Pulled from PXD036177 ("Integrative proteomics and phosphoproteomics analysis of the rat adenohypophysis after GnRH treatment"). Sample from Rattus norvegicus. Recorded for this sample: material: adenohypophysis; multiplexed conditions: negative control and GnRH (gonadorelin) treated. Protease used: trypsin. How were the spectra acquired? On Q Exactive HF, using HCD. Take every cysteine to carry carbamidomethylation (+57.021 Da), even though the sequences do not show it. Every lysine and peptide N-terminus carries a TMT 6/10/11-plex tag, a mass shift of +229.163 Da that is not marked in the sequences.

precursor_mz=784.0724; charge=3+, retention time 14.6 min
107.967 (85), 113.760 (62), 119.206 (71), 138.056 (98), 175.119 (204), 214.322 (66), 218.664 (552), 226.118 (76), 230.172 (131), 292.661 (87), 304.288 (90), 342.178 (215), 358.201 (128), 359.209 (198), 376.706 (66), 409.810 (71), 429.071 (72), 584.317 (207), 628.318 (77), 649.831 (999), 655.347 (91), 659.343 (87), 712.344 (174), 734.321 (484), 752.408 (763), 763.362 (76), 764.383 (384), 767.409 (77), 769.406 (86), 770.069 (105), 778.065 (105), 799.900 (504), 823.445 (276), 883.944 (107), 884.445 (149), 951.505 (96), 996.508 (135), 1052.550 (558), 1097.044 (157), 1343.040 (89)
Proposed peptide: EAERPAAGTADTQAPAPQPSR
Est. probability: 0.99
Also possible: nothing close
Chemical formula: C95[13C]4H161N30[15N]O35; Mass error: +3.3 ppm; Share of listed intensity explained: 68%; Bond coverage: 10 of 20; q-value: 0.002; Observed mass: 2349.195 Da
What each peak is: [(175.12, "y1"), (226.12, "int PQ"), (230.17, "cleaved tag"), (292.66, "y5++"), (342.18, "y3-NH3"), (358.20, "b4++"), (359.21, "b1"), (376.71, "y7++"), (584.32, "y5"), (649.83, "b11++"), (655.35, "y6"), (752.41, "y7"), (764.38, "b13++"), (778.07, "prec-H2O+++"), (799.90, "b14++"), (823.45, "y8"), (883.94, "b16++"), (884.45, "b16++ isotope"), (951.51, "y9"), (996.51, "b18++"), (1052.55, "y10")]